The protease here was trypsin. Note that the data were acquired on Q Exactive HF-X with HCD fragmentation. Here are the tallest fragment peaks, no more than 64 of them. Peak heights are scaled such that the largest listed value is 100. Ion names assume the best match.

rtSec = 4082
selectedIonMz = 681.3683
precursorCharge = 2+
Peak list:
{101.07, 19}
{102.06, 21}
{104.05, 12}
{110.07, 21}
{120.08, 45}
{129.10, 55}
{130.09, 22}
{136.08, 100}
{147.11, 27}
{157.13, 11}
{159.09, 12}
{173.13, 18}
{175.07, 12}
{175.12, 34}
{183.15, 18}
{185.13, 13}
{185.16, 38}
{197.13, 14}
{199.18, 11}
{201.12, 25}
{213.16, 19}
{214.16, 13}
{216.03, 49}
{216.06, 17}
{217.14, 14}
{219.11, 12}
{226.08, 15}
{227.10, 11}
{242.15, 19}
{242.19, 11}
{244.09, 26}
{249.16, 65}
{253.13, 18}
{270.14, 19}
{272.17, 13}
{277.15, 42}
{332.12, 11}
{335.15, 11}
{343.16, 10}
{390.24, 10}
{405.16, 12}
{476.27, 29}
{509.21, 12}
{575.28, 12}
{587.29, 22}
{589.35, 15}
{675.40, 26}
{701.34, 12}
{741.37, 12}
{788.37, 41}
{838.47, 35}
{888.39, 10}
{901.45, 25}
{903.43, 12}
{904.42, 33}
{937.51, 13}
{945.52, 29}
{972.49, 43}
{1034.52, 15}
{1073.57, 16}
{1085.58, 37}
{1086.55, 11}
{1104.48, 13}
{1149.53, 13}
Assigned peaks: y1 = 175.12 | y2 = 272.17 | y5 = 587.29 | y6 = 701.34 | y7 = 788.37 | y8 = 901.45 | y9 = 972.49 | y10 = 1085.58 | b2 = 277.15 | b3 = 390.24 | a2 = 249.16 | immonium M = 104.05 | immonium Y = 136.08
Candidates:
1. YIIALSNPSMPR 99%
Mods: none
Elemental formula: C61H100N16O17S
Calculated monoisotopic mass: 1360.7173 Da
Precursor error: +3.5 ppm
Matched intensity: 32%
Bonds covered: 8 of 11
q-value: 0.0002
Precursor neutral mass: 1360.722 Da